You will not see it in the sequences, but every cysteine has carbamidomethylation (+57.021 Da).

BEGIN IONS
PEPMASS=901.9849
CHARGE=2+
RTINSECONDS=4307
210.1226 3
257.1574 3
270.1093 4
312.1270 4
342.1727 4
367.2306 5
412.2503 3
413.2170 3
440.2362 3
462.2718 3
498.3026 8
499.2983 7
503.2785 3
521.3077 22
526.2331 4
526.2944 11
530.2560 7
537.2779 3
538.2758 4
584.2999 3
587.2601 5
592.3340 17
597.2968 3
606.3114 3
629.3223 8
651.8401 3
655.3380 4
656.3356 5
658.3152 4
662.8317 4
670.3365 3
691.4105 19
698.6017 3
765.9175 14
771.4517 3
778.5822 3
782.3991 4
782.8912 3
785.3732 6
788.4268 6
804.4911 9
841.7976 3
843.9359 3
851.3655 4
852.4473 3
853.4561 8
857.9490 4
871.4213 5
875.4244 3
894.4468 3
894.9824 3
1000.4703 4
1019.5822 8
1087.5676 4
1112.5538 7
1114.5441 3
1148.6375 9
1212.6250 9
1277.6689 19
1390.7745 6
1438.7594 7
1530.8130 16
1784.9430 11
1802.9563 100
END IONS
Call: VQGGALEESQLVAGVAFK
Probability correct: 99%
Error: -1.2 ppm | Explained intensity: 58% | Cleavages seen: 13 of 17 | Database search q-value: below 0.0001 | Measured neutral mass: 1801.955 Da | Stretches of unproven order: G14-V15, A16-K18
Labelled peaks:
  210.1226 b2-H2O
  257.1574 a3
  342.1727 b4
  413.2170 b5
  498.3026 a6
  521.3077 y5
  526.2944 b6
  592.3340 y6
  655.3380 b7
  691.4105 y7
  788.4268 y16²⁺
  804.4911 y8
  843.9359 y17-NH3²⁺
  852.4473 y17²⁺
  871.4213 b9
  1019.5822 y10
  1112.5538 b11
  1148.6375 y11
  1277.6689 y12
  1390.7745 y13
  1438.7594 b15
  1802.9563 parent

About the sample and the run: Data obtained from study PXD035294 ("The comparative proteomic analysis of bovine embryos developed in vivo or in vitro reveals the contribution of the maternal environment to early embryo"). This one is from Bos taurus. Experimental condition: material: pool of 4 embryos; time: 8-12 cell stage. Proteins were cut into peptides with trypsin. Data were collected on timsTOF.